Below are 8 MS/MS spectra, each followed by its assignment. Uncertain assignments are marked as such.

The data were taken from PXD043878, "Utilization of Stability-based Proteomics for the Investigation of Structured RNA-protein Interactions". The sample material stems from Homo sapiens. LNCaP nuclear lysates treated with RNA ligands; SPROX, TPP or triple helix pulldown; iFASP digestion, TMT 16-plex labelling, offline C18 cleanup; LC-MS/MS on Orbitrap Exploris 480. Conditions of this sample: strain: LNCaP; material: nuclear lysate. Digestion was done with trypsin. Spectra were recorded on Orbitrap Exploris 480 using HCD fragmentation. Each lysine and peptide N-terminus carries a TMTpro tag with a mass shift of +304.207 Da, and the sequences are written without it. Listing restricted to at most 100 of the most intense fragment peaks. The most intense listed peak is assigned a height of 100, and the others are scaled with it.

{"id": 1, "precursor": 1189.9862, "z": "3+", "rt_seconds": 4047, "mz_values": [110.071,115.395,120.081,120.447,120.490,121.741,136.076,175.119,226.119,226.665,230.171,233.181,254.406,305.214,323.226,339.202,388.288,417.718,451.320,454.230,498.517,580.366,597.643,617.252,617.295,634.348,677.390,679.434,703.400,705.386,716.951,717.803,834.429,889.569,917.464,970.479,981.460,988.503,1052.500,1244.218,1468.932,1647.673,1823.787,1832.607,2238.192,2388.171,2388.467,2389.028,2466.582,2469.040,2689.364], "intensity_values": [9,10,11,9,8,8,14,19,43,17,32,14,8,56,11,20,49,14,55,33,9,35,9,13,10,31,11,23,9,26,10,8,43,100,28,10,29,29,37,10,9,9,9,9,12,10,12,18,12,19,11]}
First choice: GGTNAEM(ox)APQIDYTVMVFKPIVEK selected as M+1 (0.90)
Protein: RNA 3'-terminal phosphate cyclase (RTCA, O00442)
Organism: Homo sapiens
Residues the ladder does not order: G1-N4, P9-V17, F18-K19, P20-I21
Annotated peaks:
  120.081 imm F
  136.076 imm Y
  305.214 tag ion
  339.202 internal PQI
  451.320 y1
  454.230 internal PQID
  580.366 y2
  617.295 internal PQIDY
  634.348 b4
  677.390 a5
  679.434 y3
  705.386 b5
  834.429 b6
  889.569 y5
  917.464 b7-CH4SO
  981.460 b7
  988.503 b8-CH4SO
  1052.500 b8
  1468.932 y7

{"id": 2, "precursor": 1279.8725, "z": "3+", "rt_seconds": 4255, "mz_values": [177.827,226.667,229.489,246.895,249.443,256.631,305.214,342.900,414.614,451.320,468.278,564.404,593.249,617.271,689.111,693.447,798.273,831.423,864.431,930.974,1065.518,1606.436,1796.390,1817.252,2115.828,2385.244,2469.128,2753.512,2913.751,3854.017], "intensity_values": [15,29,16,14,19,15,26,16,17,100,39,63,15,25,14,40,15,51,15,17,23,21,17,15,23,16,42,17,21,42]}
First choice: YTFDFSEEEDDDADDDDDDNNDLEELK selected as M+1 (0.50)
Annotated peaks:
  305.214 tag ion
  451.320 y1
  468.278 b1
  564.404 y2
  693.447 y3
  831.423 b4
  1065.518 b6

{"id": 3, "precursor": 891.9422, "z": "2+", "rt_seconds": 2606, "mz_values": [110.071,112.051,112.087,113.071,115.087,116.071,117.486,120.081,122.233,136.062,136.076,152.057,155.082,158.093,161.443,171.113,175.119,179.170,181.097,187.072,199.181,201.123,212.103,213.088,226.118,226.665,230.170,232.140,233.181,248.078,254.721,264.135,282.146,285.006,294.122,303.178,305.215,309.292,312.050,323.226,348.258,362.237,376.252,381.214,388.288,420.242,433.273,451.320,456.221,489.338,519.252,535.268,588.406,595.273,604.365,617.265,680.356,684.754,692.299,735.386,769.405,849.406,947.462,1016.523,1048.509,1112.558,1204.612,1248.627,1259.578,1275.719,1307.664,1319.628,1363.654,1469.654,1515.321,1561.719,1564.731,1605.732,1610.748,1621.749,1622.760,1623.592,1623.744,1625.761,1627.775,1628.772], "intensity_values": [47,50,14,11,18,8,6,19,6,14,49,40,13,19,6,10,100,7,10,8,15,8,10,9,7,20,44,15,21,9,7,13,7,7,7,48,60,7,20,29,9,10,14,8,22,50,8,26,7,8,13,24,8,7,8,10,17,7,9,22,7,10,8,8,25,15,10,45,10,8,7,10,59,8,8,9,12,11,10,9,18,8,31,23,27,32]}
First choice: N(deam)DLSPTTVMSEGAR (0.70)
Annotated peaks:
  112.087 imm R-NH3
  158.093 y1-NH3
  175.119 y1
  303.178 y3
  305.215 tag ion
  420.242 b1
  519.252 y5
  535.268 b2
  735.386 b4
  1016.523 b7-H2O
  1048.509 y10
  1248.627 y12
  1363.654 y13

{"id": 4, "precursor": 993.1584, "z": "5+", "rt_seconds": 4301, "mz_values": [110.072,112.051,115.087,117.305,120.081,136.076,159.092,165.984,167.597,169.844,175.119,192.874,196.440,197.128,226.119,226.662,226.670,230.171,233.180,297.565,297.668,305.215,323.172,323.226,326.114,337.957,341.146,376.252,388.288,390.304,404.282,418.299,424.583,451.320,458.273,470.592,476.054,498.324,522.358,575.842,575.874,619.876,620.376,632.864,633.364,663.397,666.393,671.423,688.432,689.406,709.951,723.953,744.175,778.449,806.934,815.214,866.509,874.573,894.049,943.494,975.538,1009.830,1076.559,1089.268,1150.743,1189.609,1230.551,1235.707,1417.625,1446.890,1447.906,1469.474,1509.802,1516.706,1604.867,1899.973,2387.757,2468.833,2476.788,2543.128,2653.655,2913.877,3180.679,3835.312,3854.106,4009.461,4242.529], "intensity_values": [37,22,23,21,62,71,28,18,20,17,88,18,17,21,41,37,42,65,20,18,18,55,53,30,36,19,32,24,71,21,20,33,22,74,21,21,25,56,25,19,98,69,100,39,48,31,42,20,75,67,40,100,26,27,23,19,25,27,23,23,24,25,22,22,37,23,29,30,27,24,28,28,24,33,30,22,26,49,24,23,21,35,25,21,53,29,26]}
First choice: VKATAAPAGAPPQPQDLEFTKLPN(deam)GLVIASLENYSPVSR selected as M+1 (0.45); alternatively VKATAAPAGAPPQPQDLEFTKLPNGLVIASLENYSPVSR selected as M+2 (0.10)
Annotated peaks, assuming the first:
  120.081 imm F
  136.076 imm Y
  175.119 y1
  226.119 internal PAG
  305.215 tag ion
  323.172 internal PPQ
  341.146 internal PQD
  404.282 b1
  458.273 y4
  575.874 b6^2
  688.432 b9^2
  723.953 b10^2
  1150.743 b6
  1446.890 b10
  1447.906 b10+i
  1604.867 y15

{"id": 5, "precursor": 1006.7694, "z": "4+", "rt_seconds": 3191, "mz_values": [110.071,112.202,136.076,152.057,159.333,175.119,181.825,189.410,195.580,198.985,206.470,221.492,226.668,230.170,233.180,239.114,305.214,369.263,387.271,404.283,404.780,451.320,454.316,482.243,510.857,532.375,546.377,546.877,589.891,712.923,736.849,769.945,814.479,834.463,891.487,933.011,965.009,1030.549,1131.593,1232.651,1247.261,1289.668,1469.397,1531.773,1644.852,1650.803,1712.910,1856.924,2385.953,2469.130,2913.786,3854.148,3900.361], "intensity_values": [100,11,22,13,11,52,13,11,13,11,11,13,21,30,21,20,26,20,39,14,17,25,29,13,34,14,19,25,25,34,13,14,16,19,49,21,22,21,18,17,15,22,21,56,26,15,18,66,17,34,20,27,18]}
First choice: KAVLASMDNENM(ox)HTPDIGGQGTTSEAIQDVIR selected as M+1 (0.99)
Protein: Isocitrate dehydrogenase [NAD] subunit gamma, mitochondrial (IDH3G, P51553)
Organism: Homo sapiens
Residues the ladder does not order: M7-D8, H13-T14, P15-D16, G18-Q20, S24-E25, A26-D29, V30-I31
Annotated peaks:
  110.071 imm H
  175.119 y1
  239.114 internal HT
  305.214 tag ion
  369.263 b1^2
  387.271 y3
  404.780 b2^2
  454.316 b3^2
  510.857 b4^2
  546.377 b5^2
  546.877 b5^2+i
  589.891 b6^2
  712.923 b8^2
  769.945 b9^2
  814.479 y7
  834.463 b10^2
  891.487 b11^2
  965.009 b12^2
  1030.549 y9
  1131.593 y10
  1232.651 y11
  1289.668 y12
  1531.773 y15
  1644.852 y16
  1856.924 y18

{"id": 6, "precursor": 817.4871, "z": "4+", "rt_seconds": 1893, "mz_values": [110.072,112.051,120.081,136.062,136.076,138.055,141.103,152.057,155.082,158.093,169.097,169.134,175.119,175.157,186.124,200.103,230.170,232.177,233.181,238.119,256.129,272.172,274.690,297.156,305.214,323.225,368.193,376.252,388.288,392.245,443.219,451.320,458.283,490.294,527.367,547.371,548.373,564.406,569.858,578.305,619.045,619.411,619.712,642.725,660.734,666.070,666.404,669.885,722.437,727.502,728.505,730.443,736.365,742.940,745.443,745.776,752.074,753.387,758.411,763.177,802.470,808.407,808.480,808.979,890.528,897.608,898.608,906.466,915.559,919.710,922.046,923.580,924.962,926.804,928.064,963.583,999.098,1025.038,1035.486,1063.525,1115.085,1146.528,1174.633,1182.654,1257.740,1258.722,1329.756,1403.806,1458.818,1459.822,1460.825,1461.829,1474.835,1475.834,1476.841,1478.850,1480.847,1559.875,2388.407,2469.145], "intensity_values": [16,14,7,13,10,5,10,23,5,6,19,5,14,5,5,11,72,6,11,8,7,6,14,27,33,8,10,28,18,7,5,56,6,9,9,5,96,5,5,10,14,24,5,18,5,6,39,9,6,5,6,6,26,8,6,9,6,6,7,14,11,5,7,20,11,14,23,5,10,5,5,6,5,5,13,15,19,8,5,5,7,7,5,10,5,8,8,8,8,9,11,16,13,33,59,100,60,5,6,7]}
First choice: AKDQTKAQAAAPASVPAQAPK selected as M+1 (0.99)
Protein: Large ribosomal subunit protein eL29 (RPL29, P47914)
Organism: Homo sapiens
Residues the ladder does not order: K2-D3, Q4-A9, P12-A13, S14-V15, P16-Q18
Annotated peaks:
  238.119 internal PAS-H2O
  256.129 internal PAS
  274.690 y2^2
  297.156 internal PAQ
  305.214 tag ion
  368.193 internal PAQA
  376.252 b1
  451.320 y1
  458.283 y6^2
  548.373 y2
  619.045 b9^3
  619.411 y3
  642.725 b10^3
  666.404 b11^3
  722.437 b13^3
  730.443 y4-NH3
  915.559 y6
  923.580 b3
  928.064 b9^2
  963.583 b10^2
  999.098 b11^2

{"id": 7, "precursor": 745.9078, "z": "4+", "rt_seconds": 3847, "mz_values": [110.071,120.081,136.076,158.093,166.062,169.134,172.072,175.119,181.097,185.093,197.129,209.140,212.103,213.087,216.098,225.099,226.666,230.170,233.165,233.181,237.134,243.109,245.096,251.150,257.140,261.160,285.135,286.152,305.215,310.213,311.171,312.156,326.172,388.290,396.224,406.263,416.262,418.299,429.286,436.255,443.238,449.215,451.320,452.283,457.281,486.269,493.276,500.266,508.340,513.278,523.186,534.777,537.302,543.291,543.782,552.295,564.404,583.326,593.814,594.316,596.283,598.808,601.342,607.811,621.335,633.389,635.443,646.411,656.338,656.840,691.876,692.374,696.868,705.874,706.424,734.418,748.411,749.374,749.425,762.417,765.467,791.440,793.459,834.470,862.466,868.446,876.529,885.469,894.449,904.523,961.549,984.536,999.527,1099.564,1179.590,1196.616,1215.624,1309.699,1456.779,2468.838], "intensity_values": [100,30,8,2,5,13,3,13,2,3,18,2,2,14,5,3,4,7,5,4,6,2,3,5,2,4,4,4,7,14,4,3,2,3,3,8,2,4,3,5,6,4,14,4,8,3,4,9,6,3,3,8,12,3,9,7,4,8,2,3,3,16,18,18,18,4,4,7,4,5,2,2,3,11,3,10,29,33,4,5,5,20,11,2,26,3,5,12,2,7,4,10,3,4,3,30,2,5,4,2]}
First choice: TMPDLHSQPVLFIPDVHFANLQR selected as M+1 (0.99)
Protein: Grainyhead-like protein 2 homolog (GRHL2, Q6ISB3)
Organism: Homo sapiens
Residues the ladder does not order: P3-L5, A19-N20, L21-Q22
Annotated peaks:
  110.071 imm H
  120.081 imm F
  158.093 y1-NH3
  169.134 internal PV-CO
  175.119 y1
  185.093 internal PD-CO
  197.129 internal PV
  209.140 internal VH-CO
  213.087 internal PD
  216.098 internal SQ
  225.099 internal HS
  233.165 internal LF-CO
  237.134 internal VH
  251.150 internal LH
  257.140 y4-NH3^2
  261.160 internal LF
  285.135 internal HF
  286.152 y2-NH3
  305.215 tag ion
  310.213 internal PVL
  312.156 internal PDV
  326.172 internal PDL
  406.263 b1
  416.262 y3
  443.238 y7^2
  449.215 internal PDVH
  457.281 internal PVLF
  500.266 b6^2
  513.278 y4-NH3
  534.777 b7-H2O^2
  537.302 b2
  543.782 b7^2
  596.283 internal PDVHF
  598.808 y10^2
  601.342 y5
  607.811 b8^2
  656.338 b9^2
  656.840 b9^2+i
  696.868 b10-H2O^2
  705.874 b10^2
  748.411 y6
  762.417 b11^2
  834.470 a5
  862.466 b5
  868.446 y7-NH3
  885.469 y7
  984.536 y8
  999.527 b6
  1099.564 y9
  1179.590 y10-NH3
  1196.616 y10
  1309.699 y11
  1456.779 y12

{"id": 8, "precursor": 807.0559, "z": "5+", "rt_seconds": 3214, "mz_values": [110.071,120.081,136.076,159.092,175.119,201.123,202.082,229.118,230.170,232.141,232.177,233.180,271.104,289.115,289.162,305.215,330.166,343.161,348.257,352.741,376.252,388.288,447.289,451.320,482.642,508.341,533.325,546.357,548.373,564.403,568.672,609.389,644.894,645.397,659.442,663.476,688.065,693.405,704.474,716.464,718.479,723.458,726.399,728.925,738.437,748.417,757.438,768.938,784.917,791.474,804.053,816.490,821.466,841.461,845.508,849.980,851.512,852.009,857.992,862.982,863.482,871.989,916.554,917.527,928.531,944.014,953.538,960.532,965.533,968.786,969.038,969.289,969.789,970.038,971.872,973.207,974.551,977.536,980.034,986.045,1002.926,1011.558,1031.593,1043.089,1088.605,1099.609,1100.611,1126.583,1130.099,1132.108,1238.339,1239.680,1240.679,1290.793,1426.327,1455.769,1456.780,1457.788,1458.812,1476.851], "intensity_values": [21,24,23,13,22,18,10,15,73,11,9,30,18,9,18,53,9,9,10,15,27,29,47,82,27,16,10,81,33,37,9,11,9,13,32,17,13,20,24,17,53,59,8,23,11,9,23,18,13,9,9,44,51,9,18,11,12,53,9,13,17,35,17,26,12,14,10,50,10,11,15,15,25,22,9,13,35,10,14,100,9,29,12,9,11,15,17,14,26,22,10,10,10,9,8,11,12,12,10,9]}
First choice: AAVLGEN(deam)GRVLAGQTLDINMAGEPKPDRPK (0.99)
Protein: RNA-binding protein Raly (RALY, Q9UKM9)
Organism: Homo sapiens
Residues the ladder does not order: G8-R9, V10-L11, G22-E23, P24-K25, P26-D27
Annotated peaks:
  201.123 internal LD-CO
  229.118 internal LD
  305.215 tag ion
  330.166 internal TLD
  343.161 internal DIN
  348.257 a1
  352.741 y3^2
  376.252 b1
  447.289 b2
  451.320 y1
  482.642 y7^3
  546.357 b3
  548.373 y2
  659.442 b4
  693.405 b11^2
  704.474 y3
  716.464 b5
  723.458 y7^2
  728.925 b12^2
  757.438 b13^2
  816.490 y9^2
  821.466 b14^2
  845.508 b6
  852.009 y10^2
  862.982 b15-H2O^2
  863.482 b15-NH3^2
  871.989 b15^2
  916.554 y5
  917.527 y11^2
  928.531 b16^2
  953.538 y21^3
  960.532 b7
  974.551 y12^2
  977.536 b17-NH3^2
  986.045 b17^2
  1088.605 y14^2
  1099.609 b19^2